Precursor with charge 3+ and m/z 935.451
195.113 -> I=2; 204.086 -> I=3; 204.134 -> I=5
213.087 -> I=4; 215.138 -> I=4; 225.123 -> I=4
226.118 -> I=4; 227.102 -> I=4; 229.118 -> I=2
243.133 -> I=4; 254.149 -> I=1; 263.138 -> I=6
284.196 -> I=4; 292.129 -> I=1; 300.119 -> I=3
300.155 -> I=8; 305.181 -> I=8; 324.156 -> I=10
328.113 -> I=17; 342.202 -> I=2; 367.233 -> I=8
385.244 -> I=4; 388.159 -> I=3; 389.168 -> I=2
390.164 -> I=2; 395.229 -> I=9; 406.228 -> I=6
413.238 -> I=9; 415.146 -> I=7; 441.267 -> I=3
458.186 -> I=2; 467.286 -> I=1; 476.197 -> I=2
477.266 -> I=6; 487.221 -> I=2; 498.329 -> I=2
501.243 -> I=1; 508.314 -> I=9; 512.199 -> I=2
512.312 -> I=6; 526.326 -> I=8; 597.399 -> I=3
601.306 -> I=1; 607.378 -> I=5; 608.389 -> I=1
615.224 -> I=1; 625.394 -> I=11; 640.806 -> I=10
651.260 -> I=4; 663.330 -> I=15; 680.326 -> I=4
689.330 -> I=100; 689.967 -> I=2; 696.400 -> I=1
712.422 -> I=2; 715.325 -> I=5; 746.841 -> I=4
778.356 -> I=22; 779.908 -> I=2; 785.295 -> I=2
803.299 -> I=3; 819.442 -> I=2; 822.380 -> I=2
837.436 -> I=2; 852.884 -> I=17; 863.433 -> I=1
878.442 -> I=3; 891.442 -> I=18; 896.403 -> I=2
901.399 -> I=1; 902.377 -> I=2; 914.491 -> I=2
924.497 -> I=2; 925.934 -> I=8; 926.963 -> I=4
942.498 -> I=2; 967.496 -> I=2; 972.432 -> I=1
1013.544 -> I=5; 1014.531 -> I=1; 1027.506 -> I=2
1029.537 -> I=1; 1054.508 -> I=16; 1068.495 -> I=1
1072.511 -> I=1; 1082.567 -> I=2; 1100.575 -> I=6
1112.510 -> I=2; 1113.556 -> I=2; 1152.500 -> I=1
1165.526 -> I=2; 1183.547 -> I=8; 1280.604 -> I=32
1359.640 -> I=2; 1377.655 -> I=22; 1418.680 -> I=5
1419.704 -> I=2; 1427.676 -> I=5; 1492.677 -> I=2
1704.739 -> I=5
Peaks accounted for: 195.113 (internal PP), 204.134 (y2), 213.087 (internal PD), 215.138 (a2), 225.123 (b2-H2O), 227.102 (internal PE), 229.118 (internal ID), 243.133 (b2), 284.196 (internal LGI), 300.119 (internal SPD), 300.155 (b3), 305.181 (y3), 324.156 (internal PPE), 328.113 (internal PDD), 385.244 (a4), 389.168 (internal STEA), 390.164 (internal PEY), 395.229 (b4-H2O), 406.228 (y4), 413.238 (b4), 415.146 (internal SPDD), 477.266 (y5), 487.221 (internal PPEY), 498.329 (a5), 508.314 (b5-H2O), 526.326 (b5), 597.399 (a6), 607.378 (b6-H2O), 625.394 (b6), 640.806 (y12^2), 651.260 (internal PDDPPE), 663.330 (y7), 680.326 (y13-H2O^2), 689.330 (y13^2), 712.422 (b7), 715.325 (internal PPEYID), 746.841 (y14^2), 778.356 (y8), 852.884 (y16^2), 891.442 (y9), 896.403 (y17^2), 924.497 (b9-H2O), 942.498 (b9), 1013.544 (b10), 1054.508 (y10), 1082.567 (b11-H2O), 1100.575 (b11), 1165.526 (y11-H2O), 1183.547 (y11), 1280.604 (y12), 1359.640 (y13-H2O), 1377.655 (y13), 1427.676 (b14), 1492.677 (y14), 1704.739 (y16)
First choice: ELGILVSTEASPDDPPEYIDGEATTGK [99%]
Mods: none
Measured neutral mass: 2803.331 Da
Order not shown by the fragments: E1-L2, T8-E9, P12-D13, G21-E22, G26-K27

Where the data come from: Organism of origin: Psylliodes chrysocephalus. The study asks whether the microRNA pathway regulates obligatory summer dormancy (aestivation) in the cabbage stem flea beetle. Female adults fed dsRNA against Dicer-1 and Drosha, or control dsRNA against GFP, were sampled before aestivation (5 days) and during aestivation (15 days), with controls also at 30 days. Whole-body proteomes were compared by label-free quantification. Sample details: material: whole body, adult females (pool of 4). The protease used was trypsin. Setup: Q Exactive, HCD.